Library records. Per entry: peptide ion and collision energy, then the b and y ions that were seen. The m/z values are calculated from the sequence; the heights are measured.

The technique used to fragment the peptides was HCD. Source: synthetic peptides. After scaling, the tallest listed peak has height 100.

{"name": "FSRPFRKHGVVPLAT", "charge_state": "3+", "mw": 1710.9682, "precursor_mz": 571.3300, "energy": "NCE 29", "peak_list": {"120.0655": [35.8, "y1"], "191.1026": [19.9, "y2"], "391.2088": [3.5, "b3"], "401.2395": [5.9, "y4"], "460.2667": [0.6, "b7²⁺"], "461.2794": [11.0, "y9²⁺"], "557.3069": [1.1, "b9²⁺"], "606.8411": [7.0, "b10²⁺"], "656.3753": [48.5, "b11²⁺"], "704.9017": [6.6, "b12²⁺"], "739.4412": [2.2, "y13²⁺"], "761.4437": [100.0, "b13²⁺"], "782.9572": [22.4, "y14²⁺"], "796.9623": [65.0, "b14²⁺"]}}

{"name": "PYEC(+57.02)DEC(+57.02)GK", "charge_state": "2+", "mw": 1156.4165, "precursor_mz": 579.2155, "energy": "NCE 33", "peak_list": {"147.1128": [44.2, "y1"], "204.1343": [30.7, "y2"], "261.1234": [40.0, "b2"], "364.1649": [26.2, "y3"], "390.1660": [22.7, "b3"], "493.2075": [33.8, "y4"], "768.2651": [58.3, "y6"], "897.3077": [100.0, "y7"], "1060.3710": [91.4, "y8"]}}

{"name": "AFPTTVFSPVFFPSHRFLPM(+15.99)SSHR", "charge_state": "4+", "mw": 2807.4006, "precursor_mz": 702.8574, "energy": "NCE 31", "peak_list": {"175.1190": [9.7, "y1"], "219.1128": [11.7, "b2"], "316.1656": [2.2, "b3"], "417.2133": [2.1, "b4"], "489.9140": [21.8, "y12³⁺"], "538.9368": [7.4, "y13³⁺"], "587.9596": [3.2, "y14³⁺"], "617.3293": [3.7, "b6"], "620.9824": [1.8, "y15³⁺"], "642.3250": [5.3, "y10²⁺"], "653.3333": [21.7, "y16³⁺"], "682.3440": [14.8, "y17³⁺"], "685.8409": [8.6, "y11²⁺"], "730.3301": [6.5, "y6"], "731.3668": [8.5, "y18³⁺"], "734.3673": [100.0, "y12²⁺"], "764.3896": [2.5, "y19³⁺"], "764.3978": [2.5, "b7"], "798.0721": [3.4, "y20³⁺"], "807.9016": [28.8, "y13²⁺"], "864.1057": [3.8, "y22³⁺"], "881.4357": [40.9, "y14²⁺"], "930.9700": [7.6, "y15²⁺"], "979.4963": [31.7, "y16²⁺"], "1023.0123": [15.5, "y17²⁺"], "1096.5465": [13.9, "y18²⁺"], "1146.5836": [4.5, "y9"], "1196.6046": [5.0, "y20²⁺"], "1247.1284": [2.3, "y21²⁺"]}}

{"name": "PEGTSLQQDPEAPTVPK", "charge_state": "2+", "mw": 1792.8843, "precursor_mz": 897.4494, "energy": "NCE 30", "peak_list": {"147.1128": [8.9, "y1"], "227.1026": [16.4, "b2"], "244.1656": [100.0, "y2"], "284.1241": [10.2, "b3"], "343.2340": [7.1, "y3"], "385.1718": [11.0, "b4"], "444.2816": [1.7, "y4"], "472.2038": [4.9, "b5"], "541.3344": [33.3, "y5"], "585.2878": [7.0, "b6"], "612.3715": [9.9, "y6"], "713.3464": [9.6, "b7"], "784.4017": [1.3, "y15²⁺"], "838.4669": [37.3, "y8"], "841.4050": [7.4, "b8"], "953.4938": [10.2, "y9"], "956.4319": [33.0, "b9"], "1081.5524": [8.5, "y10"], "1182.5273": [6.6, "b11"], "1209.6110": [8.3, "y11"], "1253.5645": [13.3, "b12"], "1322.6951": [4.7, "y12"], "1409.7271": [4.7, "y13"], "1451.6649": [3.1, "b14"], "1510.7748": [1.4, "y14"], "1550.7333": [5.5, "b15"], "1567.7963": [3.2, "y15"]}}

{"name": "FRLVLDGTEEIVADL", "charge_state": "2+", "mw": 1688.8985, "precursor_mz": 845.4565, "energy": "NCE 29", "peak_list": {"132.1019": [20.9, "y1"], "247.1288": [45.6, "y2"], "304.1768": [3.9, "b2"], "318.1660": [13.7, "y3"], "417.2344": [9.6, "y4"], "451.7584": [3.5, "b8²⁺"], "516.2797": [6.6, "b9²⁺"], "516.3293": [8.6, "b4"], "530.3184": [2.5, "y5"], "580.8010": [58.9, "b10²⁺"], "629.4133": [13.9, "b5"], "637.3430": [15.3, "b11²⁺"], "659.3610": [1.5, "y6"], "686.8772": [2.9, "b12²⁺"], "744.4403": [31.0, "b6"], "771.9223": [1.3, "y14²⁺"], "779.9092": [1.1, "b14²⁺"], "801.4617": [5.8, "b7"], "902.5094": [12.9, "b8"], "1031.5520": [21.1, "b9"], "1160.5946": [100.0, "b10"], "1273.6787": [52.6, "b11"], "1372.7471": [23.8, "b12"], "1443.7842": [8.2, "b13"], "1558.8112": [4.5, "b14"]}}